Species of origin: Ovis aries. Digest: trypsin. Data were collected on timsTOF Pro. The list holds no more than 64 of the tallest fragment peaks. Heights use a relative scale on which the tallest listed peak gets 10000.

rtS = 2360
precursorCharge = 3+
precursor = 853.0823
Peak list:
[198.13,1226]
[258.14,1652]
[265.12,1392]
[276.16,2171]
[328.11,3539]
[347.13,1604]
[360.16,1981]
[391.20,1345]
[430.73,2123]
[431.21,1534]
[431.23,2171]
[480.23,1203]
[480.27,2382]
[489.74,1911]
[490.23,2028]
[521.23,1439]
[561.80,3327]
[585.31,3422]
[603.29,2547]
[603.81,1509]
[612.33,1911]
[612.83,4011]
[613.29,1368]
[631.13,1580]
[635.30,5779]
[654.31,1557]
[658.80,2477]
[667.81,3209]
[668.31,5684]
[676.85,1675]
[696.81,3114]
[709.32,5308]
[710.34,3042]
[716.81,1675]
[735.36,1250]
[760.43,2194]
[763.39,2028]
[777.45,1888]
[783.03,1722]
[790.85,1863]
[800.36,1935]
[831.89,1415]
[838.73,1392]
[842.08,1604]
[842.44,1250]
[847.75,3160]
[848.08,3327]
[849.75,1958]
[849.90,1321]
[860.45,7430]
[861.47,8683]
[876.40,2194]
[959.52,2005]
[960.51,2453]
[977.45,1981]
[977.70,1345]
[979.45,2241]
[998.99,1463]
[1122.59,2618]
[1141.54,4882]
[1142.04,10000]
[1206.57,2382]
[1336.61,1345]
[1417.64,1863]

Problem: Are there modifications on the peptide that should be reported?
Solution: Yes; carbamidomethylation on C3.

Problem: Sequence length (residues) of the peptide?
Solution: It contains 21 residues.

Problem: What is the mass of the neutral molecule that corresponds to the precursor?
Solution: 2556.225 Da, found by subtracting 1.00728 from the m/z and multiplying the difference by 3.

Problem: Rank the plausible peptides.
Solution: RPC(+57.02)FSDLTLDETYVPKPFDEK
Posterior probability: 99%

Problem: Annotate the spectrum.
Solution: 258.14: y2-18; 276.16: y2; 430.73: y7^2; 431.23: y7^2 M+1; 480.23: b8-18^2; 521.23: y4-17; 561.80: y9^2; 603.29: b10^2; 603.81: y10-17^2; 635.30: y5; 658.80: b11-18^2; 667.81: b11^2; 676.85: y11^2; 709.32: b12-18^2; 763.39: y6; 790.85: b13-18^2; 842.44: y7-18; 860.45: y7; 876.40: b7; 959.52: y8; 977.45: b8; 998.99: y17^2; 1122.59: y9; 1141.54: b19^2; 1142.04: b19^2 M+1; 1417.64: b12-18

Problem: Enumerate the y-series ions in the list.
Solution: y2, y5, y6, y7, y8, y9, y11 and y17.

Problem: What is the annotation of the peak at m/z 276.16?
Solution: m/z 276.16 is y2: the last 2 residues (EK), charge 1+.